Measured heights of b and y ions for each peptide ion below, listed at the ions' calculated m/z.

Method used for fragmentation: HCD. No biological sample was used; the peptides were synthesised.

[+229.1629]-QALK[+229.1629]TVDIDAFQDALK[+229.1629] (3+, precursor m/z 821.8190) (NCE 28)
376.276 [437] (y1) / 489.360 [125] (y2) / 500.831 [62] (b5^2) / 550.366 [250] (b6^2) / 560.397 [312] (y3) /
607.879 [999] (b7^2) / 664.421 [250] (b8^2) / 675.424 [250] (y4) / 721.935 [999] (b9^2) / 757.453 [437] (b10^2) /
803.482 [250] (y5) / 830.987 [312] (b11^2) / 895.017 [312] (b12^2) / 950.551 [62] (y6) / 952.530 [500] (b13^2) /
988.049 [125] (b14^2) / 1021.588 [250] (y7) / 1044.591 [187] (b15^2) / 1053.614 [62] (y15^2) / 1136.615 [62] (y8) /
1249.699 [250] (y9)

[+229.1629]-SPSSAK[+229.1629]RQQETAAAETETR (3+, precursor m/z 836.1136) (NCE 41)
175.119 [509] (y1) / 276.167 [999] (y2) / 317.202 [420] (b1) / 405.209 [40] (y3) / 501.287 [40] (b3) /
506.257 [300] (y4) / 508.811 [40] (b6^2) / 586.861 [60] (b7^2) / 588.319 [50] (b4) / 635.299 [40] (y5) /
659.356 [30] (b5) / 706.337 [50] (y6) / 777.374 [70] (y7) / 779.441 [50] (b10^2) / 829.965 [40] (b11^2) /
848.411 [70] (y8) / 865.484 [90] (b12^2) / 901.002 [80] (b13^2) / 936.521 [70] (b14^2) / 949.458 [120] (y9) /
1001.042 [80] (b15^2) / 1051.566 [40] (b16^2) / 1095.569 [140] (y18^2) / 1116.087 [50] (b17^2) / 1166.611 [160] (b18^2) /
1206.560 [30] (y11) / 1334.618 [30] (y12)

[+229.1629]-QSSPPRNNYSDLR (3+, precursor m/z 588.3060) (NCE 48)
175.119 [440] (y1) / 288.203 [999] (y2) / 358.229 [150] (b1) / 403.230 [10] (y3) / 441.753 [20] (b6^2) /
445.261 [140] (b2) / 490.262 [20] (y4) / 532.293 [210] (b3) / 555.796 [50] (b8^2) / 653.325 [20] (y5) /
738.357 [30] (b11^2) / 767.368 [20] (y6) / 881.411 [20] (y7)

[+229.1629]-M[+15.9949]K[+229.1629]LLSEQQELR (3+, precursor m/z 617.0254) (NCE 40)
175.119 [999] (y1) / 288.203 [519] (y2) / 367.735 [30] (b2^2) / 377.206 [20] (b1) / 417.246 [70] (y3) /
424.277 [70] (b3^2) / 480.819 [100] (b4^2) / 524.335 [50] (b5^2) / 545.304 [100] (y4) / 588.857 [90] (b6^2) /
652.886 [70] (b7^2) / 673.363 [280] (y5) / 716.915 [30] (b8^2) / 736.935 [430] (y10^2) / 781.437 [40] (b9^2) /
802.405 [170] (y6) / 889.437 [490] (y7) / 1002.521 [300] (y8) / 1115.605 [230] (y9)

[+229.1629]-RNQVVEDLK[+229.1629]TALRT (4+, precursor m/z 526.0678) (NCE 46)
120.066 [50] (y1) / 193.639 [160] (b1^2) / 250.661 [220] (b2^2) / 276.167 [60] (y2) / 314.690 [360] (b3^2) /
364.224 [240] (b4^2) / 386.271 [100] (b1) / 389.251 [60] (y3) / 413.758 [170] (b5^2) / 459.800 [40] (y6^2) /
460.288 [240] (y4) / 478.280 [210] (b6^2) / 500.314 [470] (b2) / 514.312 [370] (b9^3) / 516.342 [310] (y7^2) /
535.793 [999] (b7^2) / 547.994 [250] (b10^3) / 561.336 [230] (y5) / 571.674 [140] (b11^3) / 573.856 [120] (y8^2) /
592.335 [80] (b8^2) / 609.368 [110] (b12^3) / 628.373 [110] (b3) / 638.377 [230] (y9^2) / 687.911 [180] (y10^2) /
727.441 [80] (b4) / 737.446 [40] (y11^2) / 770.964 [30] (b9^2) / 821.488 [20] (b10^2) / 826.510 [30] (b5) /
858.496 [20] (y13^2) / 955.552 [30] (b6) / 1070.579 [100] (b7) / 1183.663 [20] (b8)

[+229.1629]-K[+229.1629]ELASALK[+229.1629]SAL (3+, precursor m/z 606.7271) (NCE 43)
132.102 [50] (y1) / 203.139 [20] (y2) / 294.218 [150] (b1^2) / 358.739 [999] (b2^2) / 415.281 [579] (b3^2) /
450.800 [400] (b4^2) / 494.316 [679] (b5^2) / 495.313 [20] (y8^2) / 529.834 [629] (b6^2) / 586.376 [310] (b7^2) /
587.428 [100] (b1) / 647.429 [350] (y4) / 716.471 [190] (b2) / 760.513 [170] (y5) / 765.005 [60] (b8^2) /
829.555 [100] (b3) / 900.592 [150] (b4) / 918.582 [200] (y7) / 987.624 [140] (b5) / 989.619 [150] (y8) /
1058.661 [180] (b6) / 1102.703 [60] (y9) / 1171.745 [120] (b7) / 1231.746 [60] (y10)

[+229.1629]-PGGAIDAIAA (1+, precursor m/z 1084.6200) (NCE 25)
384.244 [40] (b2) / 441.266 [40] (b3) / 512.303 [140] (b4) / 625.387 [240] (b5) / 740.414 [799] (b6) /
811.451 [519] (b7) / 924.535 [999] (b8) / 995.572 [519] (b9)

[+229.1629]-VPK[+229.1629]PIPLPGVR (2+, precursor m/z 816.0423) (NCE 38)
175.119 [250] (y1) / 271.176 [30] (y5^2) / 329.239 [849] (b1) / 426.291 [20] (b2) / 428.262 [170] (y4) /
497.347 [190] (b5^2) / 545.873 [20] (b6^2) / 602.415 [110] (b7^2) / 603.400 [70] (y9^2) / 638.398 [270] (y6) /
651.927 [999] (y10^2) / 679.452 [40] (b9^2) / 751.482 [20] (y7) / 783.549 [110] (b3) / 848.535 [450] (y8) /
993.686 [50] (b5) / 1203.823 [30] (b7) / 1205.793 [30] (y9) / 1302.846 [999] (y10)

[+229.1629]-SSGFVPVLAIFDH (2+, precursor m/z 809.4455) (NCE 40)
156.077 [789] (y1) / 271.104 [350] (y2) / 317.202 [50] (b1) / 404.234 [30] (b2) / 418.172 [140] (y3) /
461.256 [160] (b3) / 531.256 [40] (y4) / 602.293 [20] (y5) / 608.324 [739] (b4) / 707.393 [999] (b5) /
804.445 [60] (b6) / 903.514 [300] (b7) / 1016.598 [80] (b8) / 1087.635 [70] (b9)